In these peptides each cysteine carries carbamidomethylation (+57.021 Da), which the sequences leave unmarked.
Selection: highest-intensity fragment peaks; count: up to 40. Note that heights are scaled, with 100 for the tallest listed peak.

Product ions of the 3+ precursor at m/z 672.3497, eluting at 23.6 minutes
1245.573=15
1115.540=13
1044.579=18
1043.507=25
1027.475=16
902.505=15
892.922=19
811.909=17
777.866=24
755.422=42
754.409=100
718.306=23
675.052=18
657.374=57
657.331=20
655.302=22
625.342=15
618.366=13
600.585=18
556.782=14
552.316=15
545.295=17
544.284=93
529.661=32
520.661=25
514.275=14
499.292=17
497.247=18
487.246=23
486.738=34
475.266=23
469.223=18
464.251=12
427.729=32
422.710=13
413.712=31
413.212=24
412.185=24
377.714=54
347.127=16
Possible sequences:
1. KQLETEDQAAFPLGGASPR	90%
Modifications: none; Chemical formula: C87H139N25O30; Theoretical neutral mass: 2014.0120 Da; Error: +7.6 ppm; Intensity explained: 40%; Cleavages seen: 7 of 18; Order not fixed by the main ion series: K1-E4, T5-D7, A10-F11, G14-R19
Ions assigned: {"377.71": "y8²⁺", "413.21": "y4-NH3", "422.71": "b7²⁺", "486.74": "b8²⁺", "499.29": "b4", "544.28": "y6", "657.37": "y7", "754.41": "y8", "1043.51": "b9"}

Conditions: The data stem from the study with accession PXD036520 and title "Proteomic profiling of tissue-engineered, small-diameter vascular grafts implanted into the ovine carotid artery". The sample was sourced from Ovis aries. Digestion of the proteins employed trypsin. Spectrometer: timsTOF Pro.